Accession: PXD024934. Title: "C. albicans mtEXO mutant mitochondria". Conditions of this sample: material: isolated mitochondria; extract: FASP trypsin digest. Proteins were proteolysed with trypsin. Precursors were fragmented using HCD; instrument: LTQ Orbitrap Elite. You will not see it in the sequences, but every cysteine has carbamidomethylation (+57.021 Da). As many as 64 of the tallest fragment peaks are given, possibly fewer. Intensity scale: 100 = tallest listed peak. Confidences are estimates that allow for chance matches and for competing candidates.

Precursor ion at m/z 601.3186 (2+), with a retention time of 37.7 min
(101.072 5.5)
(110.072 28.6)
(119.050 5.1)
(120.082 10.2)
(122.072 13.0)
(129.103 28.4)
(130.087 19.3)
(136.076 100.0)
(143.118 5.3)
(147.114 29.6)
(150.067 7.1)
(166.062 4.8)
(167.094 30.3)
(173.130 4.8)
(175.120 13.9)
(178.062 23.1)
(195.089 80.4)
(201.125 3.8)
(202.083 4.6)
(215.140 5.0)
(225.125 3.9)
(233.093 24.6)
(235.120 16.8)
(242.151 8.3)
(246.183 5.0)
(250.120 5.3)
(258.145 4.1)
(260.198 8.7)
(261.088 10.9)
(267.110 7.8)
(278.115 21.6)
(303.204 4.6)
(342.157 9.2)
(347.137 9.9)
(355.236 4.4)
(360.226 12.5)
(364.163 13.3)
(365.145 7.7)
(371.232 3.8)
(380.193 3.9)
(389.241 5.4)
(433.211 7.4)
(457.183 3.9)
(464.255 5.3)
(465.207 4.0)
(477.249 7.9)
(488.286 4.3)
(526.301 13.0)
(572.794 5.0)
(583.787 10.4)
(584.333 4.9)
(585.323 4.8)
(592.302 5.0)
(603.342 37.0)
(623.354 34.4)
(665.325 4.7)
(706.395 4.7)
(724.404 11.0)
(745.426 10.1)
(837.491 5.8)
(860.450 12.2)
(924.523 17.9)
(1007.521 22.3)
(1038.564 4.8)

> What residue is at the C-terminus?
Lysine (K)

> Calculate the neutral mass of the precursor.
A neutral mass of 1200.623 Da follows from (m/z − 1.00728) × 2.

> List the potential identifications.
{"YNSLTPHEIK": "99%"}

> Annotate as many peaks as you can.
110.072 [imm H] | 129.103 [y1-H2O] | 130.087 [y1-NH3] | 136.076 [imm Y] | 147.114 [y1] | 173.130 [SL-CO internal] | 201.125 [SL internal] | 202.083 [NS internal] | 215.140 [LT internal] | 235.120 [PH internal] | 250.120 [a2] | 260.198 [y2] | 261.088 [b2-NH3] | 267.110 [HE internal] | 278.115 [b2] | 347.137 [b3-H2O] | 364.163 [PHE internal] | 365.145 [b3] | 371.232 [y3-H2O] | 380.193 [HEI internal] | 389.241 [y3] | 477.249 [PHEI internal] | 526.301 [y4] | 623.354 [y5] | 706.395 [y6-H2O] | 724.404 [y6] | 837.491 [y7] | 924.523 [y8] | 1038.564 [y9]
Probably mixed in: GHFDSGLQGGVK (2+), giving 195.089 [b2] | 246.183 [y2] | 303.204 [y3] | 342.157 [b3] | 360.226 [y4] | 457.183 [b4] | 488.286 [y5] | 745.426 [y8] | 860.450 [y9] | 1007.521 [y10]